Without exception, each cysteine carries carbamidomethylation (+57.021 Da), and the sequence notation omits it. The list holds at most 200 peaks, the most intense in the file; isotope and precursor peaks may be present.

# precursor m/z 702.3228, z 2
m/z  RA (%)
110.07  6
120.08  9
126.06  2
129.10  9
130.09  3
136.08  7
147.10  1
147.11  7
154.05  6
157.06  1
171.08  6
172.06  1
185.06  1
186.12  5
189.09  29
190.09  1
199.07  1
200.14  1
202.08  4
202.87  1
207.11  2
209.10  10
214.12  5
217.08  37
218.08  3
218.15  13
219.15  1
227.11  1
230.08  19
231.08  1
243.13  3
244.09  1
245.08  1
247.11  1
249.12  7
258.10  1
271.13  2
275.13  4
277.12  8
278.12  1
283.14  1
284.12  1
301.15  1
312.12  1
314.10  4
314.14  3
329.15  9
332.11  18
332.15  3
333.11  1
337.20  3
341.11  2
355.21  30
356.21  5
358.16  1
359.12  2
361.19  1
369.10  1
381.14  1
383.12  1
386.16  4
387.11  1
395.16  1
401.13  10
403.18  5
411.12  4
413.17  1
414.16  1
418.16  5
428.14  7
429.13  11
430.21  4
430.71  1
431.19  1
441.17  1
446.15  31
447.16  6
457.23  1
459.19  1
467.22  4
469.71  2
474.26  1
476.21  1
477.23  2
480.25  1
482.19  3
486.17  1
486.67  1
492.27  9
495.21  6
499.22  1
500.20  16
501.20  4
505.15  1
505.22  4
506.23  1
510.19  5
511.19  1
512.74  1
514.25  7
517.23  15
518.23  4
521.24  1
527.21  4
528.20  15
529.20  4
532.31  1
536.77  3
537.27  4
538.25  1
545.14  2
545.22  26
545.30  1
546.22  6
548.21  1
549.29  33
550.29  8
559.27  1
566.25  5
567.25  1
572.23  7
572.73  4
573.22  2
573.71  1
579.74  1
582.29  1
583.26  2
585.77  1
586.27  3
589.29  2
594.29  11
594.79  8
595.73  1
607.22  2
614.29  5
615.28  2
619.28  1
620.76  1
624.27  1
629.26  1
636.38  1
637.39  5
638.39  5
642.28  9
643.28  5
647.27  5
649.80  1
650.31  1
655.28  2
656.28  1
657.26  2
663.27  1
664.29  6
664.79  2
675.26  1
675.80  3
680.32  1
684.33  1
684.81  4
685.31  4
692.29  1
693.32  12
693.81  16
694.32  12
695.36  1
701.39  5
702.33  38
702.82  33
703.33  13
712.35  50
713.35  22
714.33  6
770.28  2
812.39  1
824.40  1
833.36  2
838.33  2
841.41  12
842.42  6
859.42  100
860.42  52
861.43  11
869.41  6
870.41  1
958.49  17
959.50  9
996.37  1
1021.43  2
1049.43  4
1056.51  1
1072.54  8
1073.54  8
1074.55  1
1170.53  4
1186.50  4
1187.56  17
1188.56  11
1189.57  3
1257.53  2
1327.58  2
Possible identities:
#1 SEN[+0.9840]NVFYGHHAK [0.99]
Calculated mass: 1402.6266 Da | Mass error: +3.2 ppm | Cleavages seen: 10 of 11 | Protein: WD repeat-containing protein 1 (WDR1, O75083) | Location: 523-534 | Species: Homo sapiens | Neutral mass: 1402.631 Da | Residues whose order the peaks leave open: S1-E2
Annotation: 147.11 (y(1) +K); 218.15 (y(2) +A); 355.21 (y(3) +H); 492.27 (y(4) +H); 549.29 (y(5) +G); 712.35 (y(6) +Y); 859.42 (y(7) +F); 430.21 (y(7)^2); 958.49 (y(8) +V); 1072.54 (y(9) +N); 536.77 (y(9)^2); 1187.56 (y(10) +N[+0.9840]); 594.29 (y(10)^2); 217.08 (b(2) +SE); 332.11 (b(3) +N[+0.9840]); 446.15 (b(4) +N); 545.22 (b(5) +V); 692.29 (b(6) +F); 1049.43 (b(9) +YGH); 1186.50 (b(10) +H); 1257.53 (b(11) +A); 129.10 (y(1)-H2O); 130.09 (y(1)-NH3); 200.14 (y(2)-H2O); 337.20 (y(3)-H2O); 1170.53 (y(10)-NH3); 585.77 (y(10)-NH3^2); 649.80 (y(11)-H2O^2); 199.07 (b(2)-H2O); 314.10 (b(3)-H2O); 428.14 (b(4)-H2O); 429.13 (b(4)-NH3); 527.21 (b(5)-H2O); 528.20 (b(5)-NH3); 675.26 (b(6)-NH3); 838.33 (b(7)-NH3); 620.76 (b(11)-NH3^2); 189.09 (a(2)); 418.16 (a(4)); 517.23 (a(5)); 693.32 (p-H2O^2); 693.81 (p-NH3^2); 702.33 (p^2); 186.12 (internal NV-CO); 202.08 (internal N[+0.9840]N-CO); 209.10 (internal HA); 214.12 (internal NV); 230.08 (internal N[+0.9840]N); 245.08 (internal EN[+0.9840]); 275.13 (internal HH); 329.15 (internal N[+0.9840]NV); 332.15 (internal GHH); 341.11 (internal EN[+0.9840]N-H2O); 359.12 (internal EN[+0.9840]N); 361.19 (internal NVF); 403.18 (internal GHHA); 476.21 (internal N[+0.9840]NVF); 495.21 (internal YGHH); 505.22 (internal FYGH); 110.07 (imm(H)); 120.08 (imm(F)); 136.08 (imm(Y)); 190.09 (a(2) 13C); 218.08 (b(2) 13C); 231.08 (internal N[+0.9840]N 13C); 333.11 (b(3) 13C); 356.21 (y(3) 13C); 430.71 (y(7)^2 13C); 447.16 (b(4) 13C); 506.23 (internal FYGH 13C); 518.23 (a(5) 13C); 529.20 (b(5)-NH3 13C); 537.27 (y(9)^2 13C); 546.22 (b(5) 13C); 550.29 (y(5) 13C); 594.79 (y(10)^2 13C); 650.31 (y(11)-H2O^2 13C); 694.32 (p-NH3^2 13C); 702.82 (p^2 13C); 703.33 (p^2 13C2); 860.42 (y(7) 13C); 861.43 (y(7) 13C2); 959.50 (y(8) 13C); 1188.56 (y(10) 13C); 1189.57 (y(10) 13C2)

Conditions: The sample was obtained from Homo sapiens. Tandem mass spectra were obtained by HCD.